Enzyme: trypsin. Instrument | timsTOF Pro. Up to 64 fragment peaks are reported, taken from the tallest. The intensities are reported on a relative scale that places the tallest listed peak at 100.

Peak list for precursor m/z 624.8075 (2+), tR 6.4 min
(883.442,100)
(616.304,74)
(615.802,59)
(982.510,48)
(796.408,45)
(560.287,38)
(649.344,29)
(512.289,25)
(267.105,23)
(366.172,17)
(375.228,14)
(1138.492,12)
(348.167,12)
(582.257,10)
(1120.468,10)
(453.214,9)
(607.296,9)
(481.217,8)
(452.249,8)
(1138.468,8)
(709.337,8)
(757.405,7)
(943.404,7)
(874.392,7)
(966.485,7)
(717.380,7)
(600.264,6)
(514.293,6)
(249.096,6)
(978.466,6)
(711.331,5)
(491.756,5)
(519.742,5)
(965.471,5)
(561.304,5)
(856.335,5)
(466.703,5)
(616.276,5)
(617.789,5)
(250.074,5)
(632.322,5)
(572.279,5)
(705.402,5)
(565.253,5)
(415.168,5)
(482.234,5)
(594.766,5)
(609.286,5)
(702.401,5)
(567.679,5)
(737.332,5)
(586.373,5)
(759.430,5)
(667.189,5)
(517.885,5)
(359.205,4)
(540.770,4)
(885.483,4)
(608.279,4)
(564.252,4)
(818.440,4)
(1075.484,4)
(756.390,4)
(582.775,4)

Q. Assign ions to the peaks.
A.
  249.096 b2-H2O+
  267.105 b2+
  348.167 b3-H2O+
  366.172 b3+
  375.228 y3+
  453.214 b4+
  481.217 b8++
  491.756 y8++
  512.289 y4+
  560.287 y9++
  572.279 a5+
  582.257 b5-H2O+
  600.264 b5+
  615.802 parent-H2O++
  616.304 parent-NH3++
  632.322 y5-NH3+
  649.344 y5+
  709.337 a6+
  737.332 b6+
  796.408 y6+
  874.392 b7+
  883.442 y7+
  943.404 b8-H2O+
  965.471 y8-NH3+
  982.510 y8+

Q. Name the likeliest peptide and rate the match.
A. EHVSFHHSIR
How sure: confident, 99%

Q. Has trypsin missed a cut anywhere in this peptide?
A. No site was missed.

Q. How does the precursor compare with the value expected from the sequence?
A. Calc. m/z 624.8153, error -12.4 ppm.